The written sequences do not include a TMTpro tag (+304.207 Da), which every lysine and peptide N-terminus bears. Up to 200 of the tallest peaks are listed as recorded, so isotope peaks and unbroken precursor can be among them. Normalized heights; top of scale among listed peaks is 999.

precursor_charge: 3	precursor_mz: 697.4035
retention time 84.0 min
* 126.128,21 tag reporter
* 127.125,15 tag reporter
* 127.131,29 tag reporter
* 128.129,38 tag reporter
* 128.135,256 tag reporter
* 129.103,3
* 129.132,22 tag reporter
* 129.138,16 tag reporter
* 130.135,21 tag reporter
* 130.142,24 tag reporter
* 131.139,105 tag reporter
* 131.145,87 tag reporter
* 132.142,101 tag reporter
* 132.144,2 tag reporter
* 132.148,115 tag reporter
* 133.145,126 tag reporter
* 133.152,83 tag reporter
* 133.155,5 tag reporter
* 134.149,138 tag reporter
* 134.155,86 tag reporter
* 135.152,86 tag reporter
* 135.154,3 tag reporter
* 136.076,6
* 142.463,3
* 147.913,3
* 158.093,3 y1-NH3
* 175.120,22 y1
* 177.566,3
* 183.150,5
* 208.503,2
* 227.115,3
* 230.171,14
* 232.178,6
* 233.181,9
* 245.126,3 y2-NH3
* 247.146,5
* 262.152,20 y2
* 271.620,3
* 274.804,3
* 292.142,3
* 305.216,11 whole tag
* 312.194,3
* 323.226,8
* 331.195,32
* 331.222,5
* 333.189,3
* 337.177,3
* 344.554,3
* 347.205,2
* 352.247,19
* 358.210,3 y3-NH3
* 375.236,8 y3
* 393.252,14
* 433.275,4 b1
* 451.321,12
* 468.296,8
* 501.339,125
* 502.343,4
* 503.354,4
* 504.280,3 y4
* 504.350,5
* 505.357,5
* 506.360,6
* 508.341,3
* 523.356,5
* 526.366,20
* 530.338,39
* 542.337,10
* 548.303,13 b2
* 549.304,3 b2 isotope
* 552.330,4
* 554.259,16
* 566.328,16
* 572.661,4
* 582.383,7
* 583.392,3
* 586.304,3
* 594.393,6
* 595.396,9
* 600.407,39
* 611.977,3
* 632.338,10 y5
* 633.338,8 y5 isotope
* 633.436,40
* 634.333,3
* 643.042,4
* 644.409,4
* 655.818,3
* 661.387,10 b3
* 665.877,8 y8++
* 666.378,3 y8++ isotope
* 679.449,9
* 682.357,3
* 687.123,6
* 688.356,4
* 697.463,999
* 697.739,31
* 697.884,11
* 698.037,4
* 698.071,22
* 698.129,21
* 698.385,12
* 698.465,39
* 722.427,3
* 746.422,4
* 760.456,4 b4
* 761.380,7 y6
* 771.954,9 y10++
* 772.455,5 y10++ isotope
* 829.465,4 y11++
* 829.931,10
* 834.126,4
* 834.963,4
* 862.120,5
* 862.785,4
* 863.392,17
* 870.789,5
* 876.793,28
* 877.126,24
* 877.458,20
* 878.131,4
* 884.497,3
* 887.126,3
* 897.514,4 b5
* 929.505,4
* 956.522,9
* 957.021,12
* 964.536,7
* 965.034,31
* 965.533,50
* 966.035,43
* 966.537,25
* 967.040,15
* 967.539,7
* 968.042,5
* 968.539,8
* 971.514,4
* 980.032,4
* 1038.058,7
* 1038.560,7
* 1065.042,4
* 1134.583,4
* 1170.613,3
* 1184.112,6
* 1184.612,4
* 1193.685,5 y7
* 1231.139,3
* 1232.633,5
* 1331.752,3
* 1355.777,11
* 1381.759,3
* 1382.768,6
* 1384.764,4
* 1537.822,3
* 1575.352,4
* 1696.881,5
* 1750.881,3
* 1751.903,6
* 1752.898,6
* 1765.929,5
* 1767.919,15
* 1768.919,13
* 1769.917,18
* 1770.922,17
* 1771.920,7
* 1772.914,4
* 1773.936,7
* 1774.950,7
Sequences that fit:
1. QDLVHKEQELSR - 0.90
PTMs: only the fixed ones | Bonds covered: 11 of 11 | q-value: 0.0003 | Source protein: F-box only protein 41 (Fbxo41, Q6NS60) | Protein positions: 286-297 | Taxon: Mus musculus | Neutral mass: 2089.189 Da | Stretches of unproven order: none

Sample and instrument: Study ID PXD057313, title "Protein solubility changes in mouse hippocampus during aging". Material from Mus musculus was analysed. Sample conditions: run type: fraction series; material: hippocampus; fraction: 40. Protease used: trypsin. The mass spectrometer used was Orbitrap Exploris 480, with HCD as the fragmentation method.